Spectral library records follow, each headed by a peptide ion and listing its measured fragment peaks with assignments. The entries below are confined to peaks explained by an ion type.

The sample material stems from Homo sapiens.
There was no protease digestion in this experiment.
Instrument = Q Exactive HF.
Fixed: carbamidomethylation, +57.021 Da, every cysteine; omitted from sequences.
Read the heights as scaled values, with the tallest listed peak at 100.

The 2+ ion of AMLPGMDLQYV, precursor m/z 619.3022
86.097 48 Imm-L/I
101.072 6 Imm-Q
118.087 11 y1
127.087 15 int. PG-CO
136.076 100 Imm-Y
155.082 4 int. PG
175.090 31 a2
201.124 6 int. DL-CO
203.085 45 b2
217.137 4 int. ML-CO
229.119 3 int. DL
242.150 10 int. LQ
245.132 7 int. ML
281.149 23 y2
286.122 4 int. PGM
316.169 4 b3
357.177 7 int. DLQ
401.149 31 int. PGMD
514.234 13 int. PGMDL
642.291 31 int. PGMDLQ
829.399 2 b8
922.433 24 y8
957.451 4 b9
Confidence: almost certain

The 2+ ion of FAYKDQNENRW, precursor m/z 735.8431
120.081 8 Imm-F
136.076 16 Imm-Y
191.118 5 a2
219.114 7 b2
475.241 3 y3
536.747 2 y8-NH3 2+
604.279 2 y4
625.299 3 b5
633.797 2 b10 2+
662.310 3 y10 2+
727.338 5 parent-NH3 2+
846.387 13 y6
961.410 31 y7
1089.510 30 y8
1252.569 33 y9
1470.675 100 parent
Confidence: almost certain

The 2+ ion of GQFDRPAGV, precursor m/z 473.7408
70.066 23 Imm-P
72.082 28 Imm-V
84.045 11 Imm-Q-NH3
118.086 14 y1
120.081 24 Imm-F
169.061 48 b2-NH3
175.108 16 y2
186.087 72 b2
343.199 11 y4
499.298 21 y5
614.327 32 y6
761.396 100 y7
Confidence: almost certain